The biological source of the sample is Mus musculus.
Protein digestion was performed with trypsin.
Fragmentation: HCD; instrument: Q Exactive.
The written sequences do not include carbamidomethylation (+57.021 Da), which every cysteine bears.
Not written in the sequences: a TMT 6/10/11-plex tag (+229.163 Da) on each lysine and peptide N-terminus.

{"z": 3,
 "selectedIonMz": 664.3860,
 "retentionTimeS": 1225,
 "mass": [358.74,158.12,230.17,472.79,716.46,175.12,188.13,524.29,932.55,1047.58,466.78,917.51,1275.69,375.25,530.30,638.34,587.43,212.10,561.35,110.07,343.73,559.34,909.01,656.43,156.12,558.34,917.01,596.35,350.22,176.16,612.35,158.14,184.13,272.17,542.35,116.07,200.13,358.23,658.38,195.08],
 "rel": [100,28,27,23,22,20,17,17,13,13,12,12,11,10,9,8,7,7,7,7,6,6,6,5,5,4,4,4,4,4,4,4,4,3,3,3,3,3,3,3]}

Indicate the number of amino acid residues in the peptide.
It contains 11 residues.

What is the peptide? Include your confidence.
KETDDIDSPKR
Match confidence: high, 98%

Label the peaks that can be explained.
175.12 is y1, 472.79 is y6++, 530.30 is y7++, 587.43 is b1, 932.55 is b4, 466.78 is b4++, 1047.58 is b5, 524.29 is b5++, 1275.69 is b7, 638.34 is b7++, 658.38 is precursor-H2O+++, 542.35 is internal SPK, 230.17 is tag ion

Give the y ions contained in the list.
y1, y6 and y7.

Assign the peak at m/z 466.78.
m/z 466.78 represents b4++, namely the first 4 residues (KETD), charge 2+.

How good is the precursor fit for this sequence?
Using the theoretical m/z of 664.3841, one obtains an error of +2.9 ppm.

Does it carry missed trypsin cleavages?
Missed after K1 and K10; count 2.